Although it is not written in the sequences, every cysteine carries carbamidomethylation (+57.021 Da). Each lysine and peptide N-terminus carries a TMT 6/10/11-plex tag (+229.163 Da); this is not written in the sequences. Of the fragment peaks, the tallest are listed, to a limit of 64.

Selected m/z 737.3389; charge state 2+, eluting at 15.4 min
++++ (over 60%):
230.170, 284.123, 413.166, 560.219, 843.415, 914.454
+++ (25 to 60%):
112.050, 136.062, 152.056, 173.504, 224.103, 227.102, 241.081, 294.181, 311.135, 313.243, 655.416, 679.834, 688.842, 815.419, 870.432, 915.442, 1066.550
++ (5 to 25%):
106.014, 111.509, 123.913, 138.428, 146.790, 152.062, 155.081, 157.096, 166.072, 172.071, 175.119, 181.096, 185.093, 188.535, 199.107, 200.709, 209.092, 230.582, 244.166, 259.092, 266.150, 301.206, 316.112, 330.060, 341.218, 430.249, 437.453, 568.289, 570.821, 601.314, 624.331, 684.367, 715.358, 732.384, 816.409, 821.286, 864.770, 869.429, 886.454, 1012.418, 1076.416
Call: AEGNNQAPGEEE
Probability correct: 0.98
Modified residues: only the fixed ones; Formula: C56[13C]4H93N16[15N]O26; Precursor mass error: +3.4 ppm; Intensity explained: 37%; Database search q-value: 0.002; Observed mass: 1472.663 Da; Order not fixed by the main ion series: G3-N4, P8-E12
Matched peaks: cleaved tag 230.170, y2-H2O 259.092, internal PGE 284.123, b1 301.206, internal GEE 316.112, internal PGEE 413.166, b2 430.249, y5 560.219, b4 601.314, b5 715.358, a6 815.419, b6 843.415, a7 886.454, b7 914.454

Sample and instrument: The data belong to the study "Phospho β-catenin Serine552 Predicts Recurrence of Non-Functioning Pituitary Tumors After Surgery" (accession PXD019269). In terms of species, the sample is from Homo sapiens. SDS lysis of frozen tumour tissue, pooling per subgroup, trypsin digestion, TMT 4-plex labelling, basic pH RP fractionation into 12 fractions, TiO2 phosphopeptide enrichment; nanoLC-MS/MS on Orbitrap Fusion/Velos, HCD, data-dependent. The sample: material: pituitary tumour tissue; clinical group: non-functioning pituitary tumour; extract: TiO2 phosphopeptide enrichment; tmt channels: non-invasive/non-recurrent (126), invasive (127, 129), recurrent (130); fraction: bRPLC fraction 10. Proteins were proteolysed with trypsin. For these spectra the fragmentation method was HCD.